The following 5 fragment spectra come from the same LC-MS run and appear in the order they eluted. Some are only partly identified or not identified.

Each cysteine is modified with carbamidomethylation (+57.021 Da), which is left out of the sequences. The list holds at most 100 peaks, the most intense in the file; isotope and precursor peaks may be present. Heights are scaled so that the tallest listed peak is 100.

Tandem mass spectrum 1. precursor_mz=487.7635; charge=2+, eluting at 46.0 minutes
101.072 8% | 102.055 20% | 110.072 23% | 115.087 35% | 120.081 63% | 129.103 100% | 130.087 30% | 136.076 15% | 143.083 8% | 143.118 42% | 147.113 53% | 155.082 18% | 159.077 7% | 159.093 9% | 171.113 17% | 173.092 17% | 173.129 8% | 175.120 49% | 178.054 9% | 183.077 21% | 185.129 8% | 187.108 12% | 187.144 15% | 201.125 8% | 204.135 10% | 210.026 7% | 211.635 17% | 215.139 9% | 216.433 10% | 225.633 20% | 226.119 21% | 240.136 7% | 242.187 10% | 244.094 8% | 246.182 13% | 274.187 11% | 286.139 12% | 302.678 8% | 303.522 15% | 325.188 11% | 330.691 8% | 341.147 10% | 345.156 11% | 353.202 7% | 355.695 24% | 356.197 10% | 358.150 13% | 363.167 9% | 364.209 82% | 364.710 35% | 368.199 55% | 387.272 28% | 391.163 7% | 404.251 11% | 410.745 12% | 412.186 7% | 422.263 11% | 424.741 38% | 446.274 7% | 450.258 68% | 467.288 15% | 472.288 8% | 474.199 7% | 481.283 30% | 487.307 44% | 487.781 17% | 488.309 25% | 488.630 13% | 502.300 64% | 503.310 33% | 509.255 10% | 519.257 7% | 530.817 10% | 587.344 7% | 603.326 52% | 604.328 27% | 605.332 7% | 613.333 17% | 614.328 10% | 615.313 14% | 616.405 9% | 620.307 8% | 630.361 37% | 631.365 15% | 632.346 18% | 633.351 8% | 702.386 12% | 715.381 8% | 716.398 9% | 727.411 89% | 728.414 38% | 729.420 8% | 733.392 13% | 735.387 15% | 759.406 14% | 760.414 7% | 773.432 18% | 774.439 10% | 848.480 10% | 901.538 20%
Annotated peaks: 147.113 y1 | 246.182 y2 | 603.326 y5 | 773.432 y7 | 129.103 y1-H2O | 130.087 y1-NH3 | 183.077 b2-H2O | 102.055 a1 | 173.092 a2 | 159.093 Imm-W | 604.328 y5 M+1 | 605.332 y5 M+2 | 774.439 y7 M+1
Proposed sequence: EAGLGNWVK via the M+1 peak (favoured)

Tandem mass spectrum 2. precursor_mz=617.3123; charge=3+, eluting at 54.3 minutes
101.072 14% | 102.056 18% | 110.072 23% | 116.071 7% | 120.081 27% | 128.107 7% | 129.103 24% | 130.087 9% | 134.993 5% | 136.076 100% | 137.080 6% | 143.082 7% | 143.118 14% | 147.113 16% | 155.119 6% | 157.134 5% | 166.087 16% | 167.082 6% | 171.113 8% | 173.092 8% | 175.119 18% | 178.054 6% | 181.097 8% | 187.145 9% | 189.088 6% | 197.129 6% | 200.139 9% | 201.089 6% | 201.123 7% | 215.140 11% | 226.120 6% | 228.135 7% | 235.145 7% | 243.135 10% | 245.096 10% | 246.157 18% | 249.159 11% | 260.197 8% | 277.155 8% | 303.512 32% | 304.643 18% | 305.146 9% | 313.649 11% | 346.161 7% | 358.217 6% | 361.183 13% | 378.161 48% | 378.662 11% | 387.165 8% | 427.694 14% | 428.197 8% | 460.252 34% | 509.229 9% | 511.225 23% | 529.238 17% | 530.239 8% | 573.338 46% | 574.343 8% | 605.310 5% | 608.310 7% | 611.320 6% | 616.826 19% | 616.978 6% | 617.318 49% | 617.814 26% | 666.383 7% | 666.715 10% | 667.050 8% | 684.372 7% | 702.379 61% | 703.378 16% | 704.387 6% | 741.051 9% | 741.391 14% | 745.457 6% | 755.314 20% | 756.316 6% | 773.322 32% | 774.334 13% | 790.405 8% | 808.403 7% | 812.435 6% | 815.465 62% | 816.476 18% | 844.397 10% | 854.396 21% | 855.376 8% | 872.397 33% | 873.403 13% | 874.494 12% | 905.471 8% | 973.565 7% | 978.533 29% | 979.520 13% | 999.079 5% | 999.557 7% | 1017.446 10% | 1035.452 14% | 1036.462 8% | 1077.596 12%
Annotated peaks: 246.157 y2 | 361.183 y3 | 181.097 y3(2+) | 460.252 y4 | 573.338 y5 | 702.379 y6 | 815.465 y7 | 978.533 y8 | 1077.596 y9 | 529.238 b5 | 313.649 b6(2+) | 773.322 b7 | 387.165 b7(2+) | 872.397 b8 | 1035.452 b9 | 684.372 y6-H2O | 511.225 b5-H2O | 304.643 b6-H2O(2+) | 755.314 b7-H2O | 378.161 b7-H2O(2+) | 855.376 b8-NH3 | 427.694 b8-H2O(2+) | 1017.446 b9-H2O | 509.229 b9-H2O(2+) | 844.397 a8 | 215.140 internal-LE-CO | 243.135 internal-LE | 245.096 internal-PM[Oxidation] | 249.159 internal-YL-CO | 277.155 internal-YL | 102.056 Imm-E | 136.076 Imm-Y | 137.080 Imm-Y M+1 | 305.146 b6-H2O(2+) M+1 | 378.662 b7-H2O(2+) M+1 | 428.197 b8-H2O(2+) M+1 | 530.239 b5 M+1 | 574.343 y5 M+1 | 703.378 y6 M+1 | 704.387 y6 M+2 | 756.316 b7-H2O M+1 | 816.476 y7 M+1 | 873.403 b8 M+1 | 1036.462 b9 M+1
Proposed sequence: [Acetyl]-RGDSAPM[Oxidation]VYLELVDRA (uncertain)

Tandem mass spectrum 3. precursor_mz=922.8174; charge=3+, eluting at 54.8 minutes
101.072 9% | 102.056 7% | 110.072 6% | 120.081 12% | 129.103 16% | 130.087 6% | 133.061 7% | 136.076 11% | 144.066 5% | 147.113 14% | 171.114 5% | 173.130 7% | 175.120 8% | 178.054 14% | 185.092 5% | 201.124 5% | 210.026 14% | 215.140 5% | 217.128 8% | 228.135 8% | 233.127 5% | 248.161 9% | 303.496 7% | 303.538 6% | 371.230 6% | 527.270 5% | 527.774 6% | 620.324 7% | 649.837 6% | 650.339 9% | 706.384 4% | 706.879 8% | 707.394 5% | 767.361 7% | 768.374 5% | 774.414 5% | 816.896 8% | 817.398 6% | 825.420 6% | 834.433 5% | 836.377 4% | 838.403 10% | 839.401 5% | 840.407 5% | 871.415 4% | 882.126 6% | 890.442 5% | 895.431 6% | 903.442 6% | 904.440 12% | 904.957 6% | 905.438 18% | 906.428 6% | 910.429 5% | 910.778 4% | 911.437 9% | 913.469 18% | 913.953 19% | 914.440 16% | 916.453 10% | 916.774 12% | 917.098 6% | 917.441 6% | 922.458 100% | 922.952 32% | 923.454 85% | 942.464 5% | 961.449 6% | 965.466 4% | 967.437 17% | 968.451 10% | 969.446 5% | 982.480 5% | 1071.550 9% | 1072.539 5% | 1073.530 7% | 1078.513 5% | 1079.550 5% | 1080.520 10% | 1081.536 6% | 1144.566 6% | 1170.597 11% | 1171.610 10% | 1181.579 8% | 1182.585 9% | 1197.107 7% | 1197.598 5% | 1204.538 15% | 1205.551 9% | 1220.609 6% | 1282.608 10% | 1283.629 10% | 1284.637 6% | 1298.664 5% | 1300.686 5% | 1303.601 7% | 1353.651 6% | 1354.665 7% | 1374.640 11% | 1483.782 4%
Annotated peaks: 147.113 y1 | 248.161 y2 | 620.324 y6 | 767.361 y7 | 838.403 y8 | 967.437 y9 | 1080.520 y10 | 1181.579 y11 | 1282.608 y12 | 1353.651 y13 | 913.469 b8 | 1071.550 b10 | 1170.597 b11 | 1298.664 b12 | 649.837 b12(2+) | 706.384 b13(2+) | 129.103 y1-H2O | 130.087 y1-NH3 | 903.442 y9-CH4SO | 768.374 b7-NH3 | 982.480 b9-H2O | 527.270 b10-H2O(2+) | 834.433 b16-NH3(2+) | 916.453 precursor-NH3(3+) | 101.072 Imm-Q | 102.056 Imm-E | 527.774 b10-H2O(2+) M+1 | 650.339 b12(2+) M+1 | 839.401 y8 M+1 | 840.407 y8 M+2 | 904.440 y9-CH4SO M+1 | 905.438 y9-CH4SO M+2 | 1171.610 b11 M+1 | 1182.585 y11 M+1 | 1354.665 y13 M+1
Proposed sequence: KLADQTQQSAVQIATTLEAM[Oxidation]SGDITK via the M+2 peak (secure)
Modifications: oxidation on M20; Elemental formula: C115H198N32O44S; Explained intensity: 32%; Protein match: Methyl-accepting chemotaxis protein (KB449_04490, A0ABT6TBR0)

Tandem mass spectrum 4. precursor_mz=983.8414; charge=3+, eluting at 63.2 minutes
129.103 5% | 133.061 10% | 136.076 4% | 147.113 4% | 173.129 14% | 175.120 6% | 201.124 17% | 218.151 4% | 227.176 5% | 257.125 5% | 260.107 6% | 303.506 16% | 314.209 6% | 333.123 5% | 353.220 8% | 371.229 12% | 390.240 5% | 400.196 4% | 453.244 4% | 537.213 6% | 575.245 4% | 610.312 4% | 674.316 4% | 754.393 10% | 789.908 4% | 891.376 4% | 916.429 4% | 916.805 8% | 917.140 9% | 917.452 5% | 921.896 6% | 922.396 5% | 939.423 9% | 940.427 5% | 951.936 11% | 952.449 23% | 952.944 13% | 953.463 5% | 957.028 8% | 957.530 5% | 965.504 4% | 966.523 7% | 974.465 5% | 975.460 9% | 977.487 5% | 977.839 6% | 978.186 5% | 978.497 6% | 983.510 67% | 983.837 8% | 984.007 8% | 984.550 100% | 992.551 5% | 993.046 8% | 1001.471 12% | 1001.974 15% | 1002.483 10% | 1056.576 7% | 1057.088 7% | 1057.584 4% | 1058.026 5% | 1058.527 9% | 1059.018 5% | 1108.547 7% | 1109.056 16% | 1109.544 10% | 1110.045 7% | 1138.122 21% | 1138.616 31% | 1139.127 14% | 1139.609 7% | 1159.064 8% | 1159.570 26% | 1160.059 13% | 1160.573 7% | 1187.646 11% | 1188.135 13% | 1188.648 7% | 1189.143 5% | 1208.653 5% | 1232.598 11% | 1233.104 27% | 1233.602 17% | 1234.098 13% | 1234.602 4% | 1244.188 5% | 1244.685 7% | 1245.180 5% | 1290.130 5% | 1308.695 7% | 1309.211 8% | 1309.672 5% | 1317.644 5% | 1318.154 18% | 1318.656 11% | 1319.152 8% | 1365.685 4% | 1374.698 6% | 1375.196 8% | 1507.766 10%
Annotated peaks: 147.113 y1 | 218.151 y2 | 939.423 y9 | 951.936 y18(2+) | 1001.471 y19(2+) | 1058.026 y20(2+) | 1108.547 y21(2+) | 1159.064 y22(2+) | 1232.598 y23(2+) | 1317.644 y25(2+) | 201.124 b2 | 314.209 b3 | 371.229 b4 | 1365.685 b26(2+) | 129.103 y1-H2O | 353.220 b4-H2O | 173.129 a2 | 977.487 precursor-NH3(3+) | 136.076 Imm-Y | 940.427 y9 M+1 | 1001.974 y19(2+) M+1 | 1002.483 y19(2+) M+2 | 1058.527 y20(2+) M+1 | 1109.056 y21(2+) M+1 | 1159.570 y22(2+) M+1 | 1233.104 y23(2+) M+1 | 1233.602 y23(2+) M+2 | 1234.098 y23(2+) M+3 | 1318.154 y25(2+) M+1 | 1318.656 y25(2+) M+2 | 1319.152 y25(2+) M+3
Proposed sequence: SILGLFTTLVGGHAYELHVHGPDADEAK via the M+2 peak (secure)
Modifications: none; Elemental formula: C133H203N35O41; Explained intensity: 33%; Protein match: HPr family phosphocarrier protein (KB449_15890, A0ABT6TI19)

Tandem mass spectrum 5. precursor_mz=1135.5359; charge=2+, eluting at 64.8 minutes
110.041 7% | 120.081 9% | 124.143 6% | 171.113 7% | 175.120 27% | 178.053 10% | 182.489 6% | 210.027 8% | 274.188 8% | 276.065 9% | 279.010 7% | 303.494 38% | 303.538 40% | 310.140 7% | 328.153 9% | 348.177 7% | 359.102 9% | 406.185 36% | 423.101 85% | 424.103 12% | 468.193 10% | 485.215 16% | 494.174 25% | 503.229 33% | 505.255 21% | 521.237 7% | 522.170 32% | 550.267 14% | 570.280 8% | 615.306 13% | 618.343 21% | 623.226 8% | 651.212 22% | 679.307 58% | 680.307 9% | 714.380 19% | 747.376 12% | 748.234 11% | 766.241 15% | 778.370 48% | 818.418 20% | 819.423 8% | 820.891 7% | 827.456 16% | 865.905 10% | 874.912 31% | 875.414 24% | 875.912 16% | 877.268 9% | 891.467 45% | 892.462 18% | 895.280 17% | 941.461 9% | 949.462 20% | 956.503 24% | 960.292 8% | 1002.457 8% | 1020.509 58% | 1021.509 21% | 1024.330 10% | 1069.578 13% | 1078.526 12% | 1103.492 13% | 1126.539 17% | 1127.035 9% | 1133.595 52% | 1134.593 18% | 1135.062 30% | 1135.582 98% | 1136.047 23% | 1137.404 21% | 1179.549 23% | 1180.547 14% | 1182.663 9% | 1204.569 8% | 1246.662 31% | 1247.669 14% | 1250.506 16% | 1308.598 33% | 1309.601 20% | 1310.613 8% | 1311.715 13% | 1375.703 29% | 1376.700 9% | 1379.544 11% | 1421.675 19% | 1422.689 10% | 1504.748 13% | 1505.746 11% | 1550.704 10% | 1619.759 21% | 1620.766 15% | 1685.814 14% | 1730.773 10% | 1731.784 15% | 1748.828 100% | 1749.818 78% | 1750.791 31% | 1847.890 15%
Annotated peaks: 175.120 y1 | 406.185 y3 | 505.255 y4 | 618.343 y5 | 747.376 y6 | 818.418 y7 | 949.462 y8 | 1179.549 y10 | 1308.598 y11 | 1421.675 y12 | 1550.704 y13 | 1748.828 y15 | 874.912 y15(2+) | 521.237 b6 | 1731.784 y15-NH3 | 865.905 y15-H2O(2+) | 503.229 b6-H2O | 310.140 internal-PTE-H2O | 328.153 internal-PTE | 570.280 internal-PTELE | 120.081 Imm-F | 819.423 y7 M+1 | 875.414 y15(2+) M+1 | 875.912 y15(2+) M+2 | 1180.547 y10 M+1 | 1309.601 y11 M+1 | 1310.613 y11 M+2 | 1422.689 y12 M+1 | 1749.818 y15 M+1
Proposed sequence: GTSFGAPTELETEMAELVCAR via the M+1 peak (secure)
Modifications: only the fixed ones; Elemental formula: C95H153N25O35S2; Explained intensity: 32%; Protein match: Glutamate-1-semialdehyde 2,1-aminomutase (hemL, A0ABT6TDF4)

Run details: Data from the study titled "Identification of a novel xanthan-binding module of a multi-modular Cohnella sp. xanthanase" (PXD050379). The sample was sourced from Cohnella sp. Recorded for this sample: strain: 56 VKM B-36720; genome: JAZDQE000000000; material: culture supernatant (secretome); extract: in-gel tryptic digest. The sample was digested using trypsin. Spectra from Q Exactive HF, fragmentation method HCD.